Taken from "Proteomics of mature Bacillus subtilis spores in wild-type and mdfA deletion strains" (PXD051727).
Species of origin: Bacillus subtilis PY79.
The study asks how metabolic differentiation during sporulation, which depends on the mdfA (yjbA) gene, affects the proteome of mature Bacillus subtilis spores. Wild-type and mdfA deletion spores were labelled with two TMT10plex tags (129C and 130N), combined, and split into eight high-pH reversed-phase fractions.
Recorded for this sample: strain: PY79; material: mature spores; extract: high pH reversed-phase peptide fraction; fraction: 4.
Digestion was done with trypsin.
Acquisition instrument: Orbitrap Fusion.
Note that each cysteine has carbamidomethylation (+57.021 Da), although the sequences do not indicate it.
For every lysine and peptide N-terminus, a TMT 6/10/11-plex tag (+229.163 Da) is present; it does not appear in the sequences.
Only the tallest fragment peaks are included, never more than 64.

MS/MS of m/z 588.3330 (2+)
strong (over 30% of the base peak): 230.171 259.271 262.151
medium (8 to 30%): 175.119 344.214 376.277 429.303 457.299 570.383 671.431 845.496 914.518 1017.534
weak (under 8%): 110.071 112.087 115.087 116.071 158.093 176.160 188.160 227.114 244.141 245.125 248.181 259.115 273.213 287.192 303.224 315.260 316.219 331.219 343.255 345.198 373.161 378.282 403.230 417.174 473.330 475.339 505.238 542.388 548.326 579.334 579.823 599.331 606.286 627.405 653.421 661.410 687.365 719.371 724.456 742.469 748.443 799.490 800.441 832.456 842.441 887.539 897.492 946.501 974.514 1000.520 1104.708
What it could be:
- NILTAGDSR, very high
Molecular formula: C46[13C]4H87N14[15N]O17; Theoretical neutral mass: 1174.6509 Da; Precursor error: +0.5 ppm; Share of listed intensity explained: 52%; Bonds covered: 8 of 8; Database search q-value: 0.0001; Source protein: Uncharacterized protein YwoF (ywoF, P94576); Species: Bacillus subtilis; Observed mass: 1174.651 Da
Assignments:
y(1)	175.119
y(2)	262.151
y(5)	505.238
y(6)	606.286
y(7)	719.371
y(8)	832.456
b(1)	344.214
b(2)	457.299
b(3)	570.383
b(4)	671.431
b(5)	742.469
b(6)	799.490
b(7)	914.518
y(1)-NH3	158.093
y(2)-H2O	244.141
y(2)-NH3	245.125
y(4)-NH3	417.174
b(4)-H2O	653.421
b(5)-H2O	724.456
b(7)-NH3	897.492
a(1)	316.219
a(2)	429.303
a(3)	542.388
p-H2O^2	579.334
p-NH3^2	579.823
immonium R-NH3	112.087
intact tag	230.171